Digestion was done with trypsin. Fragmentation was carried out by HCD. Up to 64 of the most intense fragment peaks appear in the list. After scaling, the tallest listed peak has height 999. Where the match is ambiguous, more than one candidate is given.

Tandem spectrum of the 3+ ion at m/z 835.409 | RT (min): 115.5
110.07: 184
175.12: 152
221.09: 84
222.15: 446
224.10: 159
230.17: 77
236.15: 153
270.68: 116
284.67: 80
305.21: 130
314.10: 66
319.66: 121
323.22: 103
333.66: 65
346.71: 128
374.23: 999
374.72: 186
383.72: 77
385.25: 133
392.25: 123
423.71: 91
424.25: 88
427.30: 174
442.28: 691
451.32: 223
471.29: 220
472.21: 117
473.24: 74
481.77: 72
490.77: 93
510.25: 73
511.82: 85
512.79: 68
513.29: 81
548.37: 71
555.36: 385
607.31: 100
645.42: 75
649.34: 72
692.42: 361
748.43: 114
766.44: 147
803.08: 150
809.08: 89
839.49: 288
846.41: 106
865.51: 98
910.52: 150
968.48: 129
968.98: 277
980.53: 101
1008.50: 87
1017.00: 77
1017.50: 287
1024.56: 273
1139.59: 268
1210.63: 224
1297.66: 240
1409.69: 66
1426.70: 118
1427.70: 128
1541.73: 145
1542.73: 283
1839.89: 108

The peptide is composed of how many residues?
Peptide length = 20 residues.

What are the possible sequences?
1. (+304.21)-S(+79.97)PPPTVDESADNAFHLGPLR - 99%

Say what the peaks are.
y1 = 175.12, y3 = 385.25, y4 = 442.28, y5 = 555.36, y6 = 692.42, y6^2 = 346.71, y7 = 839.49, y8 = 910.52, y9 = 1024.56, y9^2 = 512.79, y10 = 1139.59, y11 = 1210.63, y12 = 1297.66, y13 = 1426.70, y14 = 1541.73, y18^2 = 968.48, y19^2 = 1017.00, b1 = 472.21, y13-17 = 1409.69, y19-17^2 = 1008.50, b2-98 = 471.29, b5-98 = 766.44, b5-18 = 846.41, b6-98 = 865.51, b7-98 = 980.53, int PPTVD = 510.25, int PPPTVD = 607.31, immonium H = 110.07, intact tag = 305.21, y9^2 M+1 = 513.29, y18^2 M+1 = 968.98, y13 M+1 = 1427.70

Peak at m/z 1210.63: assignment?
For m/z 1210.63, the assignment is y11: the last 11 residues (ADNAFHLGPLR), charge 1+.

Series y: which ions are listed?
y1, y3, y4, y5, y6, y7, y8, y9, y10, y11, y12, y13, y14, y18 and y19.

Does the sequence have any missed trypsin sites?
No missed cleavages.